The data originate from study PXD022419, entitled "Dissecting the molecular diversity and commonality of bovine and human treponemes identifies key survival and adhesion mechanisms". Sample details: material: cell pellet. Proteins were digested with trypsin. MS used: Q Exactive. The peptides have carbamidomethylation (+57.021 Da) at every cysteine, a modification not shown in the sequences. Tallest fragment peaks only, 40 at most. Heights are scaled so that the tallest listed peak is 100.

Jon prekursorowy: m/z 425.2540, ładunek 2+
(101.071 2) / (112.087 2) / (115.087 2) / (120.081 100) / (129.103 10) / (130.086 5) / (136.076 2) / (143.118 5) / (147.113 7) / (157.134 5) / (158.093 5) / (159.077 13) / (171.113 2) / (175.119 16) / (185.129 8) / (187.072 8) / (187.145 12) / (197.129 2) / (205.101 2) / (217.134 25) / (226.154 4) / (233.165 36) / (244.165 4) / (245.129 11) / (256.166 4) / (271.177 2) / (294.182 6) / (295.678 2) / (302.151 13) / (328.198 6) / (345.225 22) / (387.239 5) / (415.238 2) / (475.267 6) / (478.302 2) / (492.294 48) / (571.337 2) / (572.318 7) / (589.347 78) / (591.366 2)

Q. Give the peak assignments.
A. 175.119 (y1 +R) | 345.225 (y3 +GI) | 492.294 (y4 +F) | 589.347 (y5 +P) | 158.093 (y1-NH3) | 271.177 (y2-NH3) | 328.198 (y3-NH3) | 475.267 (y4-NH3) | 572.318 (y5-NH3) | 233.165 (a2) | 143.118 (GI-CO internal) | 171.113 (GI internal) | 217.134 (PF-CO internal) | 245.129 (PF internal) | 302.151 (PFG internal) | 112.087 (R-NH3 immonium) | 120.081 (F immonium)

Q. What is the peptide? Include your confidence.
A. FIPFGIR
Match probability: 0.99

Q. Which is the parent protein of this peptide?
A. DedA family protein (FUT82_05445, A0A0B7GYY3, Treponema phagedenis), residues 116 to 122.

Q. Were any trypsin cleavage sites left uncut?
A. None.

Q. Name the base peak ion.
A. The peak at m/z 120.081 is the ion F immonium, which here means the immonium ion of phenylalanine.

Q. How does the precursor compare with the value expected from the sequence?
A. The theoretical value, m/z 425.2527, yields a relative error of +3.0 ppm.